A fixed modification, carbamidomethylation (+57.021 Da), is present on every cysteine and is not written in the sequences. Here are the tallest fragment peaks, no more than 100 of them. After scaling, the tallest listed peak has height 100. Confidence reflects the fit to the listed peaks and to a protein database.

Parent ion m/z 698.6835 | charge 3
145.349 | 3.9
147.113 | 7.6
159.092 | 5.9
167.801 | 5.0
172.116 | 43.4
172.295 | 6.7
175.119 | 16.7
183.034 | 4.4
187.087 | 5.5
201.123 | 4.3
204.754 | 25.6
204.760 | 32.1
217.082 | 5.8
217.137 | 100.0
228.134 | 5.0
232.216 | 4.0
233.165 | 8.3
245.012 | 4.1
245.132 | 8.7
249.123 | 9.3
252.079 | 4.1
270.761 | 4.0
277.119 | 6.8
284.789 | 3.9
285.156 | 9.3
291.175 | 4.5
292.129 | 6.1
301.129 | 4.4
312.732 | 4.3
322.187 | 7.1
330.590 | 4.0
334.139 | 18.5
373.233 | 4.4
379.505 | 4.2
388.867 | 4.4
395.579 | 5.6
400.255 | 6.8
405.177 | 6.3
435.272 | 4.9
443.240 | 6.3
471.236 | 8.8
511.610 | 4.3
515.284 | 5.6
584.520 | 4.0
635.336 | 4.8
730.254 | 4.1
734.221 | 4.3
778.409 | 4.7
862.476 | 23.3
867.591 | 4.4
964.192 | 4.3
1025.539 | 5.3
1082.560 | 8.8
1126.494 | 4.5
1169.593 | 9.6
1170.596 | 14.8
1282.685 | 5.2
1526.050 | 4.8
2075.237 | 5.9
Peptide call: MIFEGAYISGYPLHDGPVK (0.99)
Modified residues: none; Mass error: -0.3 ppm; Share of listed intensity explained: 38%; Bonds covered: 9 of 18
Ions assigned: 147.11 (y1), 400.26 (y4), 515.28 (y5), 862.48 (y8), 1025.54 (y9), 1082.56 (y10), 1169.59 (y11), 1282.69 (y12), 245.13 (b2), 217.14 (a2), 292.13 (int. GAY), 334.14 (int. FEG), 405.18 (int. FEGA)

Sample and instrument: Digestion enzyme: trypsin. Instrument = Q Exactive.